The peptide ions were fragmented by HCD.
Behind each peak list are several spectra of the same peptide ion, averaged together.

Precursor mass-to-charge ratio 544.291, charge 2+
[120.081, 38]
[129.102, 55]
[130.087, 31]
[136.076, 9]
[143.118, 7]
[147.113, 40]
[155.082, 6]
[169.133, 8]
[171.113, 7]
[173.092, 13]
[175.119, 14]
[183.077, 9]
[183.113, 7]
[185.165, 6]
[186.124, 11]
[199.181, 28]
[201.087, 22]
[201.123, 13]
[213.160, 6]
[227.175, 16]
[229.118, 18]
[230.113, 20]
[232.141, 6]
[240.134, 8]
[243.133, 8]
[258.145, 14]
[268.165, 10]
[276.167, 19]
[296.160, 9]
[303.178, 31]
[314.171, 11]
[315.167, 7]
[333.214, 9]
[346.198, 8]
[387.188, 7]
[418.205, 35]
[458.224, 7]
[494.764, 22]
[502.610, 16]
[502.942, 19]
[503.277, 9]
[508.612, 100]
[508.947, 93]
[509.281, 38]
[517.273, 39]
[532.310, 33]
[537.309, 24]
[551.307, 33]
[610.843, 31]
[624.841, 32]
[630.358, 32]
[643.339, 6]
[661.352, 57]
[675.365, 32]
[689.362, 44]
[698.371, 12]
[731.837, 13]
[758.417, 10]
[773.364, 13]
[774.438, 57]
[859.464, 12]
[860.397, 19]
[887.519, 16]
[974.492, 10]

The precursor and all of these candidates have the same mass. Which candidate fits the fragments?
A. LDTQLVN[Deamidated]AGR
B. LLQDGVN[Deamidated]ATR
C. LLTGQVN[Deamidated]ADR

A - LDTQLVN[Deamidated]AGR. How many b and y ions does each candidate match? 11 for A, 4 for B and 3 for C.

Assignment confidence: 99%
Explained peaks: {"y1": 175.119, "a2": 201.123, "b2": 229.118, "y2": 232.141, "y3": 303.178, "y4": 418.205, "b4": 458.224, "y5": 517.273, "y6": 630.358, "y7": 758.417, "y8": 859.464, "y9": 974.492}